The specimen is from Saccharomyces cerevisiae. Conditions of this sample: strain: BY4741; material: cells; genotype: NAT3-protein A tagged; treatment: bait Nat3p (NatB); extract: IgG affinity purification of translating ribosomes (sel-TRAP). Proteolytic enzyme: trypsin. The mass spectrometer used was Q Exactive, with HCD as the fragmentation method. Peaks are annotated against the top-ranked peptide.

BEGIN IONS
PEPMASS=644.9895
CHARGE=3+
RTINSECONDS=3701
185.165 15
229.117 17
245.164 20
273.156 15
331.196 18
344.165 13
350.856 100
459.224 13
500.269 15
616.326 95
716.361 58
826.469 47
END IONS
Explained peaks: y3 +PSK at 331.196, y6 +PTS at 616.326, y8 +PL at 826.469, b2 +ID at 229.117
Peptide: IDMNLMFNQPLPTSPSK, probability 90%
Modifications: none
Precursor mass error: -0.9 ppm
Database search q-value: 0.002
Protein match: Nuclear division defective protein 1 (NDD1, Q08887)
Residues the ladder does not order: I1-D2, M3-Q9, P10-L11, P12-S14, P15-K17